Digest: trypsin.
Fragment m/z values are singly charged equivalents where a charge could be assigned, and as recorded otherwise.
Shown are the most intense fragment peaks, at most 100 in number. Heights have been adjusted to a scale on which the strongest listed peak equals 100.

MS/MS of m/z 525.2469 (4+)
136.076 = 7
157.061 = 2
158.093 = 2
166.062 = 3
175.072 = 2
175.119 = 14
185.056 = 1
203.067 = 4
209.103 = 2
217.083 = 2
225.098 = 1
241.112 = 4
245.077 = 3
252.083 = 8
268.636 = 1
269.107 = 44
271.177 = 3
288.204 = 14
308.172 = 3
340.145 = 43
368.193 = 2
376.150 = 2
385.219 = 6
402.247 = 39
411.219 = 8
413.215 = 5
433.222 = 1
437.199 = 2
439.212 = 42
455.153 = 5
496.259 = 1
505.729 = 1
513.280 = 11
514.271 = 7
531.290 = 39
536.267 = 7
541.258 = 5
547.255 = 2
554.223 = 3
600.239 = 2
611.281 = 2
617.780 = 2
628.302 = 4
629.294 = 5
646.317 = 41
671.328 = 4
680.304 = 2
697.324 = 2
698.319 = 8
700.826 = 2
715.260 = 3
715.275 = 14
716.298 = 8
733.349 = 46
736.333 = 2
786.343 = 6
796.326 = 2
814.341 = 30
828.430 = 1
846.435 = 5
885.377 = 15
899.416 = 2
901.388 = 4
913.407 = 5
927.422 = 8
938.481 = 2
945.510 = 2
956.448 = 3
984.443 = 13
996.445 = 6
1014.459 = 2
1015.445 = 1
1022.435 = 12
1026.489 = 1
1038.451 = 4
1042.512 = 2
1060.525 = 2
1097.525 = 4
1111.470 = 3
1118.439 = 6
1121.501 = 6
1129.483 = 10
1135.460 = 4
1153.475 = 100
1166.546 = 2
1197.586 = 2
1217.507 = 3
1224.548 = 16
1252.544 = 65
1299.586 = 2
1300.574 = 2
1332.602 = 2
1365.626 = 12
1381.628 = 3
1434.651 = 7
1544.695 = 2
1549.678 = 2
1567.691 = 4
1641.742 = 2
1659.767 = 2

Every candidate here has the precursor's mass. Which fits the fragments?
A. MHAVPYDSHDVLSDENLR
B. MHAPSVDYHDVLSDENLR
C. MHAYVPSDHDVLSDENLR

Answer: A
b and y ions matched in the spectrum: 22 for A, 19 for B and 18 for C.

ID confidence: 99%
Identified fragments: [(1153.475, "b10"), (1252.544, "b11"), (733.349, "y6"), (269.107, "b2"), (340.145, "b3"), (439.212, "b4"), (646.317, "y5"), (531.290, "y4"), (402.247, "y3"), (1224.548, "a11"), (175.119, "y1"), (288.204, "y2"), (1365.626, "b12"), (513.280, "y4-H2O"), (411.219, "a4"), (536.267, "b5"), (1434.651, "b13-H2O"), (136.076, "Imm-Y"), (385.219, "y3-NH3"), (455.153, "internal DSHD"), (629.294, "y5-NH3"), (846.435, "y7"), (1135.460, "b10-H2O"), (1567.691, "b14"), (241.112, "a2"), (203.067, "internal DS"), (628.302, "y5-H2O"), (901.388, "b8"), (1038.451, "b9"), (1381.628, "y12-H2O"), (308.172, "internal HAV"), (245.077, "internal DE"), (271.177, "y2-NH3"), (376.150, "internal PYD"), (600.239, "internal PYDSH"), (217.083, "internal DE-CO"), (1060.525, "y9"), (1641.742, "y14-H2O"), (1197.586, "y10"), (1659.767, "y14"), (945.510, "y8"), (1549.678, "b14-H2O"), (1042.512, "y9-H2O"), (209.103, "internal HA"), (175.072, "internal DS-CO"), (1544.695, "y13-H2O"), (158.093, "y1-NH3"), (225.098, "internal SH"), (268.636, "b5^2"), (828.430, "y7-H2O"), (185.056, "internal DS-H2O")]